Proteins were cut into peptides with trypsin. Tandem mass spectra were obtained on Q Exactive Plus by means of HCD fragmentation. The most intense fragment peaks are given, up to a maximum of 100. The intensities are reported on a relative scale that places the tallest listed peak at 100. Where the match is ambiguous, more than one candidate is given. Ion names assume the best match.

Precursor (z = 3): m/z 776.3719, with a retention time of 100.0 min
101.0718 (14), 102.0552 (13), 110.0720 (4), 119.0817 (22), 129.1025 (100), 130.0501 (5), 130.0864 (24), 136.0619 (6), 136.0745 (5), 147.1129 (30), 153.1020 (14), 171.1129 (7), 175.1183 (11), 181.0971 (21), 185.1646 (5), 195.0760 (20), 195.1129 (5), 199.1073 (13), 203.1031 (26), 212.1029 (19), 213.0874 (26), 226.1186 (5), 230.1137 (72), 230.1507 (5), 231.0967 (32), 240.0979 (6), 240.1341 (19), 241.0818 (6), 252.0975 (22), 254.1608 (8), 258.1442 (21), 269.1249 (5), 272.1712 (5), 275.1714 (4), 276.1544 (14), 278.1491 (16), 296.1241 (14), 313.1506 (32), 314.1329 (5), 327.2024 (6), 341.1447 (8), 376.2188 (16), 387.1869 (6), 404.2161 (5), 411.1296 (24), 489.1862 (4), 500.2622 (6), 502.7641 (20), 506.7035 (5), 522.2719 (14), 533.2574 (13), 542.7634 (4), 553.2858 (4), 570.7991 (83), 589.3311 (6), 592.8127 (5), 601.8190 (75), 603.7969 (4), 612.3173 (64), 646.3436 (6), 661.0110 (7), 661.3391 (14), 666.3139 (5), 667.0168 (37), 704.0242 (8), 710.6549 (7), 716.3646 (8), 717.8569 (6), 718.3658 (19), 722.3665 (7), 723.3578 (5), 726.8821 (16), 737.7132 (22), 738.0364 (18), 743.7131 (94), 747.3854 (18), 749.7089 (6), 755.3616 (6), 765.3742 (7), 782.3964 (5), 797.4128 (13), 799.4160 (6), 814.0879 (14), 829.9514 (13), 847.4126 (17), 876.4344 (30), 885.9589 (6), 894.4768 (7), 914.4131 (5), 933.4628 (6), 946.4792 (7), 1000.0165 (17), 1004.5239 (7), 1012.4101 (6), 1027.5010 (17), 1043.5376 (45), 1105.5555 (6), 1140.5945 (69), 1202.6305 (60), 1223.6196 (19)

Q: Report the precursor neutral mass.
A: 2326.094 Da, obtained as 3 × (m/z − 1.00728).

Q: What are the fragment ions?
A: {"147.1129": "y1", "276.1544": "y2", "404.2161": "y3", "533.2574": "y4", "646.3436": "y5", "747.3854": "y6", "876.4344": "y7", "1004.5239": "y8", "502.7641": "y8(2+)", "1105.5555": "y9", "553.2858": "y9(2+)", "1202.6305": "y10", "601.8190": "y10(2+)", "829.9514": "y14(2+)", "894.4768": "y15(2+)", "231.0967": "b2", "1012.4101": "b8", "506.7035": "b8(2+)", "129.1025": "y1-18", "130.0864": "y1-17", "258.1442": "y2-18", "387.1869": "y3-17", "592.8127": "y10-18(2+)", "885.9589": "y15-17(2+)", "1000.0165": "y17-98(2+)", "213.0874": "b2-18", "314.1329": "b3-98", "914.4131": "b8-98", "1027.5010": "b9-98", "203.1031": "a2", "743.7131": "prec-98(3+)", "327.2024": "internal-PTK", "101.0718": "Q immonium", "102.0552": "E immonium"}

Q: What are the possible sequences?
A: TET(ph)QEKNTLPTKETIEQEK
Confidence: very likely